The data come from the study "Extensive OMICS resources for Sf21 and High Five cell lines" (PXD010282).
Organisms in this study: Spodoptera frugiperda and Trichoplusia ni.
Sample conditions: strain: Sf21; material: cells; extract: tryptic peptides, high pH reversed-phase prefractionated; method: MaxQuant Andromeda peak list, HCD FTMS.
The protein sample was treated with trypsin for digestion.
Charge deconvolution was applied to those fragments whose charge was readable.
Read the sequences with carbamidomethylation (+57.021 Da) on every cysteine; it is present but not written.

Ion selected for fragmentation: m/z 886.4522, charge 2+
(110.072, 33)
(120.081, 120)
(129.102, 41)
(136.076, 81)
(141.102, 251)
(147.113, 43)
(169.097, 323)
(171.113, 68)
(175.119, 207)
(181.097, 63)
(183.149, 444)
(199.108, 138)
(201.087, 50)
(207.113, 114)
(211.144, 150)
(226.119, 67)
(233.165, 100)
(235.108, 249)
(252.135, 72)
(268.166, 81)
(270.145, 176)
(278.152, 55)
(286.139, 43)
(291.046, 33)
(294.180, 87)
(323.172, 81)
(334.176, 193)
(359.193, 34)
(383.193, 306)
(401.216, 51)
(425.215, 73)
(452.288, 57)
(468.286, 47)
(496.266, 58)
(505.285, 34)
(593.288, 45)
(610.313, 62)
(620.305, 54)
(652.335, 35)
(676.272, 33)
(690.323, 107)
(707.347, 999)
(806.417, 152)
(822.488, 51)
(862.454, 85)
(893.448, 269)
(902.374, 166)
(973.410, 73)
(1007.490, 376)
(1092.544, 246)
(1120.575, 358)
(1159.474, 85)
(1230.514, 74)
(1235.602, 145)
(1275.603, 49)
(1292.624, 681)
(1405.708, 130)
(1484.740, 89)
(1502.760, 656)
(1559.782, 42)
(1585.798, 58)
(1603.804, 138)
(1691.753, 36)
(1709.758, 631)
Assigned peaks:
mz,ion
136.076,imm Y
141.102,a2
169.097,b2
171.113,internal-IG
175.119,y1
181.097,internal-PT-18
183.149,internal-PI-28
199.108,internal-PT
211.144,internal-PI
252.135,b3-18
268.166,internal-PIG
270.145,b3
286.139,internal-IGD
383.193,internal-PIGD
425.215,y3
652.335,b7
690.323,y6-17
707.347,y6
806.417,y7
893.448,y8
1007.490,y9
1120.575,y10
1235.602,y11
1275.603,y12-17
1292.624,y12
1405.708,y13
1484.740,y14-18
1502.760,y14
1585.798,y15-18
1603.804,y15
Possible peptides: {"APTPIGDLNSVPNASYR": "99%"}
Calculated monoisotopic mass: 1770.8901 Da; Intensity explained: 68%; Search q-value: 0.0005; Observed mass: 1770.890 Da